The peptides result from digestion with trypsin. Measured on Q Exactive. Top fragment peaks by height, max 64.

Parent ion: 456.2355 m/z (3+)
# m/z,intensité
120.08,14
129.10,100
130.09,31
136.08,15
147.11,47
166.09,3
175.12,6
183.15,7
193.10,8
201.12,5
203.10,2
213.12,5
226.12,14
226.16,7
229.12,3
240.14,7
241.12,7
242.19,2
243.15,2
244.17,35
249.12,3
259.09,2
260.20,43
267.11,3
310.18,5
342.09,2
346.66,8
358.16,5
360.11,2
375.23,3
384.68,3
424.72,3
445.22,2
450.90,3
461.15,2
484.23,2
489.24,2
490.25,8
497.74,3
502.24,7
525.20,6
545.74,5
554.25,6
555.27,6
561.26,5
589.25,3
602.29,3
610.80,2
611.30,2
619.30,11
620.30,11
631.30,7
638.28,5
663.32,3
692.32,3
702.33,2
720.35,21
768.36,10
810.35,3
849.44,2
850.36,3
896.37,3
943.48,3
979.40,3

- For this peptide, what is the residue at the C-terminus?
  That is lysine (K).

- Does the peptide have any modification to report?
  None to report.

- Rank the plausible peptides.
  * KEFNKTEDDLK (99%)

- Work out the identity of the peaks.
  m/z 120.08: immonium F
m/z 129.10: y1-H2O+
m/z 130.09: y1-NH3+
m/z 147.11: y1+
m/z 240.14: b2-H2O+
m/z 241.12: b2-NH3+
m/z 242.19: y2-H2O+
m/z 260.20: y2+
m/z 342.09: int(EDD-H2O)
m/z 360.11: int(EDD)
m/z 375.23: y3+
m/z 424.72: y7++
m/z 461.15: int(TEDD)
m/z 490.25: y4+
m/z 502.24: b4-NH3+
m/z 545.74: b9-NH3++
m/z 554.25: b9++
m/z 602.29: b10-NH3++
m/z 610.80: b10++
m/z 611.30: y10-NH3++
m/z 619.30: y5+
m/z 702.33: y6-H2O+
m/z 720.35: y6+

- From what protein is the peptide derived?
  26S proteasome regulatory subunit 10B homolog A (RPT4A, Q9SEI3), residues 44 to 54 (other genes whose proteins hold it: 4).